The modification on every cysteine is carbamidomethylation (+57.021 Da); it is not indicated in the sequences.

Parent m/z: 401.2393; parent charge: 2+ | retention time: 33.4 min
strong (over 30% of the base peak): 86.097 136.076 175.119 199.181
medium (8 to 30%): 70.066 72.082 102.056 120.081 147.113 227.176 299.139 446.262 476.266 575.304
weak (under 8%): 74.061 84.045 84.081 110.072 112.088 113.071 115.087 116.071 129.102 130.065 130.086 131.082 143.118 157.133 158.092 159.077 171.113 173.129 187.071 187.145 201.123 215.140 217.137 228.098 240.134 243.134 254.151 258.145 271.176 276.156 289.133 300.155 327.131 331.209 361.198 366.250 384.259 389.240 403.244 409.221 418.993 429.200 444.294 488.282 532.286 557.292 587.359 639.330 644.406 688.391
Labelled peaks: 147.113: y1, 276.156: y2, 389.240: y3, 446.262: y4, 575.304: y5, 688.391: y6, 227.176: b2, 129.102: y1-H2O, 130.086: y1-NH3, 258.145: y2-H2O, 557.292: y5-H2O, 199.181: a2, 143.118: int GL-CO, 159.077: int EG-CO, 171.113: int GL, 187.071: int EG, 215.140: int LE-CO, 243.134: int LE, 300.155: int LEG, 429.200: int EGLE, 84.045: imm. E-H2O, 84.081: imm. K-NH3, 86.097: imm. L/I, 102.056: imm. E
Rank 1: LLEGLEK (secure, 99%)
Elemental formula: C36H64N8O12 | Monoisotopic mass: 800.4644 Da | Share of listed intensity explained: 54% | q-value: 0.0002 | Protein's organism: Frankia alni | Observed mass: 800.464 Da

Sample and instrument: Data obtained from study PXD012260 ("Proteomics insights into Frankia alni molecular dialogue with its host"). Organism of origin: Frankia alni ACN14a. Experimental condition: strain: ACN14a. enzyme=trypsin. The experiment used Q Exactive as its mass spectrometer.